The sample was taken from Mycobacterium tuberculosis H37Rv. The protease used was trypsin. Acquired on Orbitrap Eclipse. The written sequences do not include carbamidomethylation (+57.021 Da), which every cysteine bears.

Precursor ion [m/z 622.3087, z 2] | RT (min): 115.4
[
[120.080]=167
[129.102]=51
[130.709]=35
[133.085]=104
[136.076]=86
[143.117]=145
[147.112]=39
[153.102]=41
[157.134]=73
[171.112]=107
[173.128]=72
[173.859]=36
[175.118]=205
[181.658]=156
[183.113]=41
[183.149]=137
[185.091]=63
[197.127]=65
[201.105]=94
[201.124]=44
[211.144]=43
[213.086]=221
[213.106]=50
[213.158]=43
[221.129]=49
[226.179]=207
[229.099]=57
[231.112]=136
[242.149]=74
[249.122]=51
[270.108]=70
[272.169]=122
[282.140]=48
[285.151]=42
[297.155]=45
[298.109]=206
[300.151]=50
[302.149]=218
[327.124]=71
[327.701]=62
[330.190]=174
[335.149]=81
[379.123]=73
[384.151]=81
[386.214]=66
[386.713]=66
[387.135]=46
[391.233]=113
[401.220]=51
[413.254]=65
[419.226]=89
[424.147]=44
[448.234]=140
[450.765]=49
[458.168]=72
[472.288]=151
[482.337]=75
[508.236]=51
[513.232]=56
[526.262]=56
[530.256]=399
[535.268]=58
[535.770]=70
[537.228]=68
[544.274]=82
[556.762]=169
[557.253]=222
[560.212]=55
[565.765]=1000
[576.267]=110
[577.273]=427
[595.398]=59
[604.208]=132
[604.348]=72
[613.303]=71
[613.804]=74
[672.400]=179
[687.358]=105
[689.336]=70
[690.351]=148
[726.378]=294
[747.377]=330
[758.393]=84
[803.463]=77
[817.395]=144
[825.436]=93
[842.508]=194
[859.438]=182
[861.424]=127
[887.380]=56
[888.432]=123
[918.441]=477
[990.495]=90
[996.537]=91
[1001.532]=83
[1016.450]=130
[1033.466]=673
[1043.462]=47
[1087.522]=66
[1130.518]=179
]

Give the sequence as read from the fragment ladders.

Precursor (2+) at m/z 622.3087: neutral mass 1242.603 Da.

For the y series, read from the C-terminus and start from water plus a proton (19.018):
y1 175.118: +156.100 = R
y2 335.149: +160.031 = C(+57.02)
y3 448.234: +113.085 = L/I
y4 577.273: +129.039 = E
y5 690.351: +113.078 = L/I
y6 747.377: +57.026 = G
y7 861.424: +114.047 = N
y8 918.441: +57.017 = G
y9 1033.466: +115.025 = D
y10 1130.518: +97.052 = P
Between the last y ion and the whole peptide (MH+): 113.09 = L/I

It matches LPDGNGIELCR, which is 1242.603 Da by calculation. The mass differences alone cannot distinguish L from I.

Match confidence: confident, 99%
Assigned peaks: {"565.77": "y10^2+", "1033.47": "y9", "918.44": "y8", "577.27": "y4", "747.38": "y6", "557.25": "y10-NH3^2+", "175.12": "y1", "1130.52": "y10", "556.76": "y10-H2O^2+", "690.35": "y5", "448.23": "y3", "183.15": "a2", "1016.45": "y9-NH3", "861.42": "y7", "335.15": "y2", "384.15": "int(PDGN)", "613.80": "p-H2O^2+ isotope", "613.30": "p-H2O^2+", "270.11": "int(PDG)", "537.23": "b6-NH3", "508.24": "y9-H2O^2+", "211.14": "b2"}